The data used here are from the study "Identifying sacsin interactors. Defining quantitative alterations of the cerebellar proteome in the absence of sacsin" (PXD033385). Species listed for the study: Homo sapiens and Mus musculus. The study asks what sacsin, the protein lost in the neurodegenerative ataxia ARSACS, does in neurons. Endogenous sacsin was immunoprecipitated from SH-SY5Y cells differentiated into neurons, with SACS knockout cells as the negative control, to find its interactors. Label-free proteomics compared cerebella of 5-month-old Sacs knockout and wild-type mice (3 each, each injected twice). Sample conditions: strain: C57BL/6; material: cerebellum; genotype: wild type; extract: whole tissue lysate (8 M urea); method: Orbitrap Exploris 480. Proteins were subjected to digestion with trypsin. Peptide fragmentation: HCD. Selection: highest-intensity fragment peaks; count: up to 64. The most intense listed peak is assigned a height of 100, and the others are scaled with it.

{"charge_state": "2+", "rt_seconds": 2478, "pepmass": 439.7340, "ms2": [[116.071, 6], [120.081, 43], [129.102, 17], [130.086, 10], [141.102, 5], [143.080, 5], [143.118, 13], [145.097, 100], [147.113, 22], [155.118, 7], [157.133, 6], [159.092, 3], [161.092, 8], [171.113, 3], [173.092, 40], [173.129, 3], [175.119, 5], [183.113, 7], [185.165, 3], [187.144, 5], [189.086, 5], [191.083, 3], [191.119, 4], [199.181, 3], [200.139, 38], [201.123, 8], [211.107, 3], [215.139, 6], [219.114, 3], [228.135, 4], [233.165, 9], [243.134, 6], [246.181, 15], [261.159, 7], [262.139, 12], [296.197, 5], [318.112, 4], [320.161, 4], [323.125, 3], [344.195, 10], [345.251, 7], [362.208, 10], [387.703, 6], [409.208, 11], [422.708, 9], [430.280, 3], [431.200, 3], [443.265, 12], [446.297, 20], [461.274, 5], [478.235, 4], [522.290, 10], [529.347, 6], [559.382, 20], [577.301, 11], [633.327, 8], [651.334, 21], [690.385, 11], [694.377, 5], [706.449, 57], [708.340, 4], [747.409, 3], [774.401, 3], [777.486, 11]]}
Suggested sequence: NIELFDK
Match confidence: 98%
Other possibilities: none
Modified residues: none | Error: -1.2 ppm | Intensity explained: 28% | Bonds covered: 5 of 6 | Order not fixed by the main ion series: N1-I2
Peak labels: y(1) 147.11 | y(2) 262.14 | y(3) 409.21 | y(4) 522.29 | y(5) 651.33 | b(2) 228.14 | y(1)-H2O 129.10 | y(1)-NH3 130.09 | y(5)-H2O 633.33 | b(2)-NH3 211.11 | a(2) 200.14 | immonium F 120.08
Likely interfering peptide: TAFLTVVK/2 at m/z 439.77, with b(2) 173.09 | y(2) 246.18 | b(3) 320.16 | y(3) 345.25 | y(4) 446.30 | y(5) 559.38 | y(6) 706.45 | y(7) 777.49